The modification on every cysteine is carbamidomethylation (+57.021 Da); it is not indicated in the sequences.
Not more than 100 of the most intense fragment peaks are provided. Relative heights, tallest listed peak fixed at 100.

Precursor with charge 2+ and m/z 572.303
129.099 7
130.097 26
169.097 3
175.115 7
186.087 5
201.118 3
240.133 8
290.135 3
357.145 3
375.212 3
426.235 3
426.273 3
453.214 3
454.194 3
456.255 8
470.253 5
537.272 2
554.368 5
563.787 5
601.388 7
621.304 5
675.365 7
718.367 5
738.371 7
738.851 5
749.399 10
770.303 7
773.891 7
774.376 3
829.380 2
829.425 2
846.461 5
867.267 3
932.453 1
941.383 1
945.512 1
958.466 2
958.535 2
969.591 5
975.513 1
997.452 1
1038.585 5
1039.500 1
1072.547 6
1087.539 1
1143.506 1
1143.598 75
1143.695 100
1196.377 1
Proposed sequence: APEKLSVEDR
ID confidence: probable, 90%
Other contenders: n/a
Backbone bonds with an ion: 4 of 9
Observed mass: 1142.591 Da
Order not fixed by the main ion series: L5-R10
Fragment annotation: 718.367 y6, 846.461 y7, 975.513 y8, 1072.547 y9, 169.097 b2, 426.235 b4, 829.425 y7-17, 958.466 y8-17, 563.787 precursor-17^2, 1143.598 precursor

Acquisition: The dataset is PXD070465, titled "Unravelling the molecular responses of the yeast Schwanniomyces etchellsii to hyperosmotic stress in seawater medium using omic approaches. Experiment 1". Schwanniomyces etchellsii was grown in freshwater-based (YPD) or seawater-based (SW-YPD) medium and sampled at different growth stages. Proteomes were compared to find molecular features behind its halotolerance. The sample: organism: Schwanniomyces etchellsii; strain: CECT 11406; material: yeast cells. The protease used was trypsin. Data acquired on TripleTOF 6600+.